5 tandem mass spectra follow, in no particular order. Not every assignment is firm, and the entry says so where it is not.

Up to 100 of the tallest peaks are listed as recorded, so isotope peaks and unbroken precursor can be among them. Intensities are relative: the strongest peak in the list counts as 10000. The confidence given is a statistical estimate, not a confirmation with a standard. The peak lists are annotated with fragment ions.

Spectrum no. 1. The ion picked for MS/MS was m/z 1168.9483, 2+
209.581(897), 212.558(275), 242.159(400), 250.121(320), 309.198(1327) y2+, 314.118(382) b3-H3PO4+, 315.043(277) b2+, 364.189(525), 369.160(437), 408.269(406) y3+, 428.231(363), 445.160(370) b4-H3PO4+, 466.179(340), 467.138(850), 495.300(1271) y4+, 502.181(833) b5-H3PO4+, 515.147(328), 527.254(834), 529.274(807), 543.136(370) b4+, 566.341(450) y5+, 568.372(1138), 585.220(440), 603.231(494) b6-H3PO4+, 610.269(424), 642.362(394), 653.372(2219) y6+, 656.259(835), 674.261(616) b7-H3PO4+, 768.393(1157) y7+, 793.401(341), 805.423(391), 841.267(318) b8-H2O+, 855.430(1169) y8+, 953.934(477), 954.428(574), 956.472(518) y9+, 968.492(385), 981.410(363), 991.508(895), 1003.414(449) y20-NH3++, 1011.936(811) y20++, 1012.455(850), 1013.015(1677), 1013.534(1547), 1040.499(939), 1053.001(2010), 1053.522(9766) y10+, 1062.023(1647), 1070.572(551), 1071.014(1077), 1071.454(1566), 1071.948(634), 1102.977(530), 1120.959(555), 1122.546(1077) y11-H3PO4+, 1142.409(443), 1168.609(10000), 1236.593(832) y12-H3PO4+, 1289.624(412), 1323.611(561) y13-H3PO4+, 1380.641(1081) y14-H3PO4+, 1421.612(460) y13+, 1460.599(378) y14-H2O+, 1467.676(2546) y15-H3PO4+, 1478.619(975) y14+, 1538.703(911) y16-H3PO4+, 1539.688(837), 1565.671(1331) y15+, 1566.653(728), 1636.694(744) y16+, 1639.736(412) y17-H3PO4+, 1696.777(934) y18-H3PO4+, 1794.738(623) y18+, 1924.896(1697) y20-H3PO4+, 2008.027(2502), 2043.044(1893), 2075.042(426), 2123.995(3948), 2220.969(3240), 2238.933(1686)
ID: M(ox)S(ph)PMGTASGSNS(ph)PTSDSASVQR(+6), 0.98
Calculated mass: 2335.8795 Da | Protein's organism: Homo sapiens | Stretches of unproven order: M1-S2, P3-M4, G5-T6, S10-S12, Q21-R22

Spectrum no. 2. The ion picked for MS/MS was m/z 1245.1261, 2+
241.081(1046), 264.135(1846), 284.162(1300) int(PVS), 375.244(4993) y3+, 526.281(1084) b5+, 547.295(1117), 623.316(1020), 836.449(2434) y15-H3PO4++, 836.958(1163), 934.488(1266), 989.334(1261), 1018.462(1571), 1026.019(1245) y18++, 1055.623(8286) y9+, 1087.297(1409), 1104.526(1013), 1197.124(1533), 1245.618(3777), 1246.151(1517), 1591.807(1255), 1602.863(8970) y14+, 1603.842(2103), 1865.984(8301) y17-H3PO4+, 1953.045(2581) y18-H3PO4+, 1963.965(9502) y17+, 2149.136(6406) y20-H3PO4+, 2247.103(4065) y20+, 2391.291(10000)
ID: LEPVSPPS(ph)PPHTDPELELVPPR(+6), 0.90
Calculated mass: 2488.2346 Da | Protein's organism: Homo sapiens | Stretches of unproven order: L1-E2, P3-V4, P6-S8, P9-D13, P14-V19, P20-R22

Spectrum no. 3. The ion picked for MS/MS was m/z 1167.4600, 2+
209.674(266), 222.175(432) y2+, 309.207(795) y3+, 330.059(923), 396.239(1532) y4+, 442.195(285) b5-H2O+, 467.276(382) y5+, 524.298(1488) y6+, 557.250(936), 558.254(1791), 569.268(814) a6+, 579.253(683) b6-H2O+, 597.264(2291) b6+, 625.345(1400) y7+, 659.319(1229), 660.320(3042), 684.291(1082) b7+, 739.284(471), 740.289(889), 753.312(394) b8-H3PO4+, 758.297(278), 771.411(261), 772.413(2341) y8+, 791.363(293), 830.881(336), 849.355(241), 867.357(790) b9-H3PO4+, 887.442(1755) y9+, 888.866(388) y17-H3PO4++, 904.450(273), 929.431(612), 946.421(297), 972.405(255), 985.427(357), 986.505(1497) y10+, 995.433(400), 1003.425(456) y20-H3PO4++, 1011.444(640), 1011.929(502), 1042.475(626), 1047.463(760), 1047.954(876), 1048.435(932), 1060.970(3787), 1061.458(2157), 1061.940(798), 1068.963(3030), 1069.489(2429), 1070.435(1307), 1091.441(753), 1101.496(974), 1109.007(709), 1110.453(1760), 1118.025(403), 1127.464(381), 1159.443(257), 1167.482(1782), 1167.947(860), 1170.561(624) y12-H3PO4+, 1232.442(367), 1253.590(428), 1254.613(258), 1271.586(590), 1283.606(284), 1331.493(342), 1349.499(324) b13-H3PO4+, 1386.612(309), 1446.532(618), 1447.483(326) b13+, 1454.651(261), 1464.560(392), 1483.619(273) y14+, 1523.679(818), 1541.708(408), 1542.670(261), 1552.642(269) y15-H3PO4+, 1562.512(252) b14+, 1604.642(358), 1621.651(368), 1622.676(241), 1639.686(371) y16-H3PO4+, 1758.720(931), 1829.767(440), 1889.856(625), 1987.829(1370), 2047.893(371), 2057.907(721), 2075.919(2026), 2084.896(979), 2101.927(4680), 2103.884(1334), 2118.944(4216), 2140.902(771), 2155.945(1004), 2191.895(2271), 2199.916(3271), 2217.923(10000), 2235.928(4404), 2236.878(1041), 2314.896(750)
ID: TEGTAHSS(ph)NTS(ph)DVDFTGASSAK(+4), 0.80; or TEGTAHSS(ph)NT(ph)SDVDFTGASSAK(+4), 0.10
These differ only in where the modification sits.
Protein's organism: Homo sapiens

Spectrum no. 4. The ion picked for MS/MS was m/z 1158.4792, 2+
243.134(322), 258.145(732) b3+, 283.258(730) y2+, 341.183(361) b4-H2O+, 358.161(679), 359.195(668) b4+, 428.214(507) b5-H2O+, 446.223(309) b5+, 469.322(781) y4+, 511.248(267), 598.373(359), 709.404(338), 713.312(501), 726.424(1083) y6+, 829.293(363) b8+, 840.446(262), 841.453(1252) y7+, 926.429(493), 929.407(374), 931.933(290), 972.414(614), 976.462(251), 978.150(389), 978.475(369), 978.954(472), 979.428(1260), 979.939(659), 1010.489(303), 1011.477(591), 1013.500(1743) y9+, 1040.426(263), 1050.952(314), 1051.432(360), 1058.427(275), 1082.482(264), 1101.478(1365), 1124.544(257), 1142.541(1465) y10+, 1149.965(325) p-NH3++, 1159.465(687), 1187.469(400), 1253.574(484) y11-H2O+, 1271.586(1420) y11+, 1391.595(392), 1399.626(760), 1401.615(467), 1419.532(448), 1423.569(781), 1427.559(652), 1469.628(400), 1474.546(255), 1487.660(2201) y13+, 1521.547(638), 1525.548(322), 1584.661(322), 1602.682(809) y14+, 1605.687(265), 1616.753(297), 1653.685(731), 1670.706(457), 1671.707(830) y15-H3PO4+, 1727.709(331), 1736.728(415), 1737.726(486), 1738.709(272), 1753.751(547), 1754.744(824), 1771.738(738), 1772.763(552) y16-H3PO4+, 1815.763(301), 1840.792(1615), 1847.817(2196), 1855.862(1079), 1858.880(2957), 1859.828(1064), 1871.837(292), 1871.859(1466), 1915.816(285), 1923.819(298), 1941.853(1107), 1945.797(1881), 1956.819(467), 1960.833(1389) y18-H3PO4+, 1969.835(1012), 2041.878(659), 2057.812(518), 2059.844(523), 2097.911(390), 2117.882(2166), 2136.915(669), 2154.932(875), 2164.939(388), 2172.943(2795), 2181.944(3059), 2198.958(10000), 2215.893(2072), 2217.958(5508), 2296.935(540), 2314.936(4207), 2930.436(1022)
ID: TGVTSTS(ph)DSEEEGDDQEGEK(+4)K(+4), 0.75; or TGVTST(ph)SDSEEEGDDQEGEK(+4)K(+4), 0.20
These differ only in where the modification sits.
Protein's organism: Homo sapiens

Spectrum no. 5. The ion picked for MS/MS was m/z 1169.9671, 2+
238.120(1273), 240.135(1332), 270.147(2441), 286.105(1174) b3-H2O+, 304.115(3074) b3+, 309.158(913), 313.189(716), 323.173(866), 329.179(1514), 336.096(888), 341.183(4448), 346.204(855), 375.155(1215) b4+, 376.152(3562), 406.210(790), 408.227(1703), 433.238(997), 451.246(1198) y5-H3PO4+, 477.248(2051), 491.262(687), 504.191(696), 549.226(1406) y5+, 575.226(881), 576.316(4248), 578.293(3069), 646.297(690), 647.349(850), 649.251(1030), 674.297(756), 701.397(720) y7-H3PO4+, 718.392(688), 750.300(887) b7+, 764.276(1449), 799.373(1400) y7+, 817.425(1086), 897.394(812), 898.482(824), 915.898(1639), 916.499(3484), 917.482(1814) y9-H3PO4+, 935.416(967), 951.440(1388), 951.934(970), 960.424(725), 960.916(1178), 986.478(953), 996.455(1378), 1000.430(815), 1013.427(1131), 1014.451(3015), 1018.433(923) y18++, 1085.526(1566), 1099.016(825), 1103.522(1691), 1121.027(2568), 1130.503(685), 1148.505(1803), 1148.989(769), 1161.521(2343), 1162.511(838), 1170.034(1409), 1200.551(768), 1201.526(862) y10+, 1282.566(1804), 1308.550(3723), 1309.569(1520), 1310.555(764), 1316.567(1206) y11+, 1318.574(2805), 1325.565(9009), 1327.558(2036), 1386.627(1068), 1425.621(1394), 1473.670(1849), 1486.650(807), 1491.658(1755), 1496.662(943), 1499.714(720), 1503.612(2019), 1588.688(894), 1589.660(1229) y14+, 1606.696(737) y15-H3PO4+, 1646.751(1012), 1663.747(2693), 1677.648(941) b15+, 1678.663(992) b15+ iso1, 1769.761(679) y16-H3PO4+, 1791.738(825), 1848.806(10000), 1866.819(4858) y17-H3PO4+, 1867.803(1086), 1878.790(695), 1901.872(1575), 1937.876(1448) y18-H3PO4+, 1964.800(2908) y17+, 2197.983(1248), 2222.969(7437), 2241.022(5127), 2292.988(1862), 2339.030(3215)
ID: TSDAPYDSADDWSEHIS(ph)SSGK(+4), 0.75; or TSDAPYDSADDWSEHISS(ph)SGK(+4), 0.20
These differ only in where the modification sits.
Protein's organism: Homo sapiens

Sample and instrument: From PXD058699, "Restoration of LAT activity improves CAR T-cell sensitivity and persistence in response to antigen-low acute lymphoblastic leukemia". The biological source of the sample is Homo sapiens. Cleavage enzyme: trypsin. Measured on Q Exactive HF-X. Charge deconvolution was applied to those fragments whose charge was readable.